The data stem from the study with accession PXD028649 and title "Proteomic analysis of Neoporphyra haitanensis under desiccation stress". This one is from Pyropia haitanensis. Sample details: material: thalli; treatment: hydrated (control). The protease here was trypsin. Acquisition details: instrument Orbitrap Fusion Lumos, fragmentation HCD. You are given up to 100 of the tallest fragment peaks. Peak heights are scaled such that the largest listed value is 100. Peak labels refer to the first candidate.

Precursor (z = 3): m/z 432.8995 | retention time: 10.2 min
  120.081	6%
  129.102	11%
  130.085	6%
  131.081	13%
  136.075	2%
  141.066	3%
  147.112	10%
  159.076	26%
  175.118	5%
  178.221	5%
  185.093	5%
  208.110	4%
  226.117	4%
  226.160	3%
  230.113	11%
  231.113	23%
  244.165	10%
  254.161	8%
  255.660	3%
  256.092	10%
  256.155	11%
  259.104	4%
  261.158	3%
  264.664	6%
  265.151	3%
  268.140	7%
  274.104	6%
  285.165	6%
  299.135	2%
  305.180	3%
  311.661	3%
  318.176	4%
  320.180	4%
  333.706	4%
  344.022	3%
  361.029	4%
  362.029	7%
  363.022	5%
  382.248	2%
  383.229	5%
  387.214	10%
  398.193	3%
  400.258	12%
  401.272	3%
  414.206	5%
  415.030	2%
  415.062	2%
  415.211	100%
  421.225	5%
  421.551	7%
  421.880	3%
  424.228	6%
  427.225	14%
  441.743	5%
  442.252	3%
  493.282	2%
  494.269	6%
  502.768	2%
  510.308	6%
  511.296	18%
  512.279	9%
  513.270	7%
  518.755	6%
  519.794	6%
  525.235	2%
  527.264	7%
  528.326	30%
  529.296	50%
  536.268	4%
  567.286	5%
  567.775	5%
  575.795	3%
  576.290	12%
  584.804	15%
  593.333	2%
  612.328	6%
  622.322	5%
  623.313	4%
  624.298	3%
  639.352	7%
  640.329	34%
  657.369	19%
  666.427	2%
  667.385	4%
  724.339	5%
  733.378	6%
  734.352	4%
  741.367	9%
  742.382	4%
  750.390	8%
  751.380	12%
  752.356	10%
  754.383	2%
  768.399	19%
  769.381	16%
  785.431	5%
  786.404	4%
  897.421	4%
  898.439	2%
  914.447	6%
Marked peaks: 120.081 Imm-F, 129.102 y1-H2O, 130.085 y1-NH3, 147.112 y1, 208.110 b3(2+), 226.117 internal PQ, 231.113 a2, 244.165 y2, 254.161 internal RP, 256.155 y4-NH3(2+), 259.104 b2, 264.664 y4(2+), 285.165 internal QR, 311.661 b5-H2O(2+), 320.180 y5-H2O(2+), 387.214 a3, 415.211 b3, 427.225 p-NH3(3+), 441.743 y7(2+), 511.296 y4-NH3, 518.755 b8-NH3(2+), 519.794 y8(2+), 527.264 b8(2+), 528.326 y4, 567.286 b9-NH3(2+), 575.795 b9(2+), 584.804 y9-NH3(2+), 593.333 y9(2+), 612.328 a5, 622.322 b5-H2O, 639.352 y5-H2O, 640.329 b5, 657.369 y5, 768.399 y6-NH3, 785.431 y6, 897.421 b7
Match: (-17.03)-QFRPQEQRPK
P(correct): 0.99
Alternative assignments: none close
Modified residues: cyclisation to pyroglutamate on the N-terminus | Elemental formula: C57H89N19O16 | Theoretical neutral mass: 1295.6735 Da | Precursor error: +2.5 ppm | Observed mass: 1295.677 Da | Order not fixed by the main ion series: none